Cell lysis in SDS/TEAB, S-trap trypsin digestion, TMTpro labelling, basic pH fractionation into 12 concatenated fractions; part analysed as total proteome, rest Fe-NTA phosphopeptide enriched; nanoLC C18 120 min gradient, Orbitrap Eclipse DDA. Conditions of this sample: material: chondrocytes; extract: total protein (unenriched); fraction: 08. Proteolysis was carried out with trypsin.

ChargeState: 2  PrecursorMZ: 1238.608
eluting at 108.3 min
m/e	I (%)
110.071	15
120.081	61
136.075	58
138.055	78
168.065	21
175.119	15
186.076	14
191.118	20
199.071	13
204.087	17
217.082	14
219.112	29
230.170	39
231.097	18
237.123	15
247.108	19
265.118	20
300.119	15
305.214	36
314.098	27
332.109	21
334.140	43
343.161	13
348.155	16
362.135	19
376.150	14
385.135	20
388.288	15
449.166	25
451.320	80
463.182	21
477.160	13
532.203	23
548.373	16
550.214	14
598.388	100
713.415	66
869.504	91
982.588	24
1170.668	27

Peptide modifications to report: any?
Yes, it bears a TMTpro tag on K19.

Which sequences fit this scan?
FADDTYTESYISTIGVDFK[TMTpro] [99%]

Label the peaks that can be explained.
{"y1 +K[TMTpro]": 451.320, "y2 +F": 598.388, "y3 +D": 713.415, "y5 +GV": 869.504, "y6 +I": 982.588, "y8 +ST": 1170.668, "b2 +FA": 219.112, "b3 +D": 334.140, "b4 +D": 449.166, "b5 +T": 550.214, "b5-18": 532.203, "a2": 191.118, "int DT-18": 199.071, "int DT": 217.082, "int TE": 231.097, "int TY-28": 237.123, "int TY-18": 247.108, "int TY": 265.118, "int DDT-18": 314.098, "int DDT": 332.109, "Imm-F": 120.081, "Imm-Y": 136.075, "cleaved tag": 305.214}

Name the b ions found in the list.
b2, b3, b4 and b5.